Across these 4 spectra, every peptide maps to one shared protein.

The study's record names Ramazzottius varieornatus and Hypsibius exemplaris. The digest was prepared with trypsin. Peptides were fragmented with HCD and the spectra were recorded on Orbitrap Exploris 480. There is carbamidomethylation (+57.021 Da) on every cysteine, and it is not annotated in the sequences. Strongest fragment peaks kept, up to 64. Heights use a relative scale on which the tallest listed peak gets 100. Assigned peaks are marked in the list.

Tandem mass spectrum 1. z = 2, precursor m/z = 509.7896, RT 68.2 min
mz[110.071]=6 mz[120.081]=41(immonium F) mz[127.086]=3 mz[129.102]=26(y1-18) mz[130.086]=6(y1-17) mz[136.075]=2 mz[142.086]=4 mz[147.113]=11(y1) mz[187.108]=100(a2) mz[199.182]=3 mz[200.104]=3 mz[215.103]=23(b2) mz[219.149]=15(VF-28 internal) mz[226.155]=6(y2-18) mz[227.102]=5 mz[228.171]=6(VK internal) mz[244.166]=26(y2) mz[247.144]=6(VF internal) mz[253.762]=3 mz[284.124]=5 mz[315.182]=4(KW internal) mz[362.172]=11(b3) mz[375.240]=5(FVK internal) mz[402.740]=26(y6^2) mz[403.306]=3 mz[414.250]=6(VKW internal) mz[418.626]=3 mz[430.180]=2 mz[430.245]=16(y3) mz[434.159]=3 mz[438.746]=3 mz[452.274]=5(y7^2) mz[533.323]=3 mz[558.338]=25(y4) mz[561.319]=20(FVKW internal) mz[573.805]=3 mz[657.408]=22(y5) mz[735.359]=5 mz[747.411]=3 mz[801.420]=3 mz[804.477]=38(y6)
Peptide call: DVFVKWPK - secure

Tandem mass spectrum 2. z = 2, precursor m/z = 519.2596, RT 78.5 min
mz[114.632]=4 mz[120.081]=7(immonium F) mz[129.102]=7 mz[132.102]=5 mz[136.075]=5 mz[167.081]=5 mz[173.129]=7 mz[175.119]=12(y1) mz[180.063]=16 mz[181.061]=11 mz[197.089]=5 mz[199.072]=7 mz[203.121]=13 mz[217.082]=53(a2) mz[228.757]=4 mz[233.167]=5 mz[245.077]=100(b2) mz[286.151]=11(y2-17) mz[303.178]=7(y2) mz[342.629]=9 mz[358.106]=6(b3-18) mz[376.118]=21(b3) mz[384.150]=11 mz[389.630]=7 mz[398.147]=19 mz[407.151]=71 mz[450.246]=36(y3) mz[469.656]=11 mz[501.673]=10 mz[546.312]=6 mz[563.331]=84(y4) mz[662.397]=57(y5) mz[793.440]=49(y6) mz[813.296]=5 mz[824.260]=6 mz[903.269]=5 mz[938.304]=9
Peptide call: DEMVIFQR - secure

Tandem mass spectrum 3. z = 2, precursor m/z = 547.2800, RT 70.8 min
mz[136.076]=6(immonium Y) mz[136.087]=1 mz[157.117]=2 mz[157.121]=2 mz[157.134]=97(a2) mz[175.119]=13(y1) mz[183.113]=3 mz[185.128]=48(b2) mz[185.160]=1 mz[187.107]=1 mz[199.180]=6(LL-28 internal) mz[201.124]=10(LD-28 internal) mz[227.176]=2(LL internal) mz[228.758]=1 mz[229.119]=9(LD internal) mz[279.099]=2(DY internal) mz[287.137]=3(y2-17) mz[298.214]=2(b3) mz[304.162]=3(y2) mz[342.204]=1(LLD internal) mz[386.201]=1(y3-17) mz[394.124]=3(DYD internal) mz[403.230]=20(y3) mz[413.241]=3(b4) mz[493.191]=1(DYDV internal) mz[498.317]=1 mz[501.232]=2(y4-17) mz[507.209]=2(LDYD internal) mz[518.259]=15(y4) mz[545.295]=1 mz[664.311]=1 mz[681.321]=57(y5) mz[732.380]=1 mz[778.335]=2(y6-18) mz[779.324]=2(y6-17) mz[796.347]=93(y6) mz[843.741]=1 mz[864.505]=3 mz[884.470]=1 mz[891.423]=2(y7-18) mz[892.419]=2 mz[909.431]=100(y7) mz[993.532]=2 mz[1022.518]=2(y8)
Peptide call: ALLDYDVER - secure

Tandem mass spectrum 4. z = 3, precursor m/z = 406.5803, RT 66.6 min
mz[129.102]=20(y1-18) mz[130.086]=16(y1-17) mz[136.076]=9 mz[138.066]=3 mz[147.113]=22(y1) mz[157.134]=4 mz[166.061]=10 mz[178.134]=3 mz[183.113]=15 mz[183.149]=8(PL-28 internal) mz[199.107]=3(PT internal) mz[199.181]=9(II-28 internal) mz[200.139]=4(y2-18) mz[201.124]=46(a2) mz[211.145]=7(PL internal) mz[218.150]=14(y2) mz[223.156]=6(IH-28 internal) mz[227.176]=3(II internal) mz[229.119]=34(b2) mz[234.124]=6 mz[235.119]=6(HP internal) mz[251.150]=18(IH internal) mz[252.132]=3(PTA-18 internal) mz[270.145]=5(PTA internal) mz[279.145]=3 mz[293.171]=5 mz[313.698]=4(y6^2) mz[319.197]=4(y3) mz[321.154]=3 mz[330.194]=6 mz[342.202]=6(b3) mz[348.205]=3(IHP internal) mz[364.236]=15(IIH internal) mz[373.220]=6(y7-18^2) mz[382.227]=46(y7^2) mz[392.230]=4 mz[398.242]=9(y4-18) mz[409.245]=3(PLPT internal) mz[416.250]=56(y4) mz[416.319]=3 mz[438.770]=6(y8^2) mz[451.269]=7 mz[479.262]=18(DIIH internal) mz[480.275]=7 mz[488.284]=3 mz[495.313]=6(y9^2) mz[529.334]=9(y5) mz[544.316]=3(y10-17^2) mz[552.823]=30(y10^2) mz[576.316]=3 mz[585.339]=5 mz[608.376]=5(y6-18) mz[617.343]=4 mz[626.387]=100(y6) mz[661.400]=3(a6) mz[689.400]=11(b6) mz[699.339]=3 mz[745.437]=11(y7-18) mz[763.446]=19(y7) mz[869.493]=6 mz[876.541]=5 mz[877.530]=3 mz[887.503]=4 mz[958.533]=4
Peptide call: LDIIHPLPTAK - secure

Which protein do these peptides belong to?
P-type domain-containing protein (RvY_18278-1, A0A1D1W6V6, Ramazzottius varieornatus).

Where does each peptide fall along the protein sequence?
DVFVKWPK (414-421), DEMVIFQR (787-794), ALLDYDVER (877-885), LDIIHPLPTAK (956-966).

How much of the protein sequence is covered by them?
Residue count: 36 covered of 971 total (4%).